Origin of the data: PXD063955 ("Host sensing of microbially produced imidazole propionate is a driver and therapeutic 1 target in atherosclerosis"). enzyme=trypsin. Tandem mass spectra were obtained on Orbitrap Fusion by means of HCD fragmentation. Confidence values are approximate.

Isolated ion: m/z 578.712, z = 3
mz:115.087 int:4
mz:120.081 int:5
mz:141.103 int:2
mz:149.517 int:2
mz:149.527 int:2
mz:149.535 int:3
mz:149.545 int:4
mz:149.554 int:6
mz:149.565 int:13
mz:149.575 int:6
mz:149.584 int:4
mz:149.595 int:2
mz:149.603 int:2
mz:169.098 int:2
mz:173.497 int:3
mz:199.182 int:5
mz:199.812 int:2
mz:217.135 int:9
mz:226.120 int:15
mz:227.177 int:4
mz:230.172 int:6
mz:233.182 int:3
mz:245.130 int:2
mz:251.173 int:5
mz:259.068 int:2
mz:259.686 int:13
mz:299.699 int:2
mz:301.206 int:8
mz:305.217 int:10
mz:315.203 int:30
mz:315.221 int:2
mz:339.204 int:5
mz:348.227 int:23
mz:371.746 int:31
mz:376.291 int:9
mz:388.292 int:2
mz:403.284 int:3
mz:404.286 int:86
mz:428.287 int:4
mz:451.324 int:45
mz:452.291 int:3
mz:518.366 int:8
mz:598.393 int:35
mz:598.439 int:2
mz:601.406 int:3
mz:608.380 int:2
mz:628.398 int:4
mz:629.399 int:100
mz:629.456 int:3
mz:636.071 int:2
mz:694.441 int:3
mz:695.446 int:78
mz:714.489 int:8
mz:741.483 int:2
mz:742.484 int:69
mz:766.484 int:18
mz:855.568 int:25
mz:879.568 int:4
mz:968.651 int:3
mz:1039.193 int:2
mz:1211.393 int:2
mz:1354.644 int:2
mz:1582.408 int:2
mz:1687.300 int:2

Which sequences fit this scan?
[+304.2071]-VPQLLIAPFK[+304.2071] (confident)

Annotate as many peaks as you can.
120.08 F immonium, 141.10 internal AP-CO, 169.10 internal AP, 199.18 internal LL-CO, 217.14 internal PF-CO, 226.12 internal PQ, 227.18 internal LL, 245.13 internal PF, 299.70 y2^2+, 305.22 intact tag, 339.20 internal PQL, 348.23 y3^2+, 376.29 a1, 404.29 b1, 451.32 y1, 452.29 internal PQLL, 598.39 y2, 601.41 a3, 629.40 b3, 695.45 y3, 714.49 a4, 742.48 b4, 766.48 y4, 855.57 b5, 879.57 y5, 968.65 b6

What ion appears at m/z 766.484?
m/z 766.484 is identified as y4, representing the last 4 residues (APFK), charge 1+.

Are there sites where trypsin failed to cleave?
None.